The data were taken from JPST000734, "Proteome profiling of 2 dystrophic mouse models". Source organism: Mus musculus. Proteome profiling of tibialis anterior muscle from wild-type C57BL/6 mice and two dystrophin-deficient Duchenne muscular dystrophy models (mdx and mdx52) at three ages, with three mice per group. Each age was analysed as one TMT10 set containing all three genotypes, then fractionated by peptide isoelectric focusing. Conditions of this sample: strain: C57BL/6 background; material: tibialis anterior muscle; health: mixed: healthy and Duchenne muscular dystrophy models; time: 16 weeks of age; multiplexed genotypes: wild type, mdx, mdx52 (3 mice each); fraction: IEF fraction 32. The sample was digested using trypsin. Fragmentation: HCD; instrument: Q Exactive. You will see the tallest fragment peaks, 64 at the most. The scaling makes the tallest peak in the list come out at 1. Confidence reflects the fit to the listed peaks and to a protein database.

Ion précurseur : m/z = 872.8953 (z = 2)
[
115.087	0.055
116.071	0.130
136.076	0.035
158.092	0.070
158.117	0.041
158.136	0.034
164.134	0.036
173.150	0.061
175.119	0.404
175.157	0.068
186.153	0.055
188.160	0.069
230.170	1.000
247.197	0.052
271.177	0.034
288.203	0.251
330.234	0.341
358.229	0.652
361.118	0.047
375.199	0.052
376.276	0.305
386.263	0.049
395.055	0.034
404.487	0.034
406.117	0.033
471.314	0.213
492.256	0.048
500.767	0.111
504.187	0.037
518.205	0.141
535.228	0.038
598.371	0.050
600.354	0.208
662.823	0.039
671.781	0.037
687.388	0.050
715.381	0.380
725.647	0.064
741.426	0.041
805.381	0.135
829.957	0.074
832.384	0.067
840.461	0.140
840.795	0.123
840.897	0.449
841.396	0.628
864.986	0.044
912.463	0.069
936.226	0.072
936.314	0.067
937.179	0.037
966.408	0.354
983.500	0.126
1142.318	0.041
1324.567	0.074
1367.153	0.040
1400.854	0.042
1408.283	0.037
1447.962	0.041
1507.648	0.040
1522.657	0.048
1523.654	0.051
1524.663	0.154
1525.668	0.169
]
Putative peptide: (+229.16)-QLEDM(+15.99)NAYC(+57.02)GE(+14.02)R
Estimated confidence: 90%
Chemical formula: C68[13C]4H114N19[15N]O26S2
Calculated mass: 1743.7759 Da
Mass error: +0.1 ppm
Intensity explained: 62%
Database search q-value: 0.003
Species: Mus musculus
Peak assignments: 136.08 = immonium Y; 158.09 = y1-17; 175.12 = y1; 230.17 = cleaved tag; 330.23 = a1; 358.23 = b1; 361.12 = int(C(+57.02)GE(+14.02)); 375.20 = y3; 471.31 = b2; 518.21 = y4-17; 535.23 = y4; 600.35 = b3; 687.39 = a4; 715.38 = b4; 840.90 = p-64^2; 841.40 = p-64^2 iso1; 912.46 = b6-64; 966.41 = y8-64; 983.50 = b7-64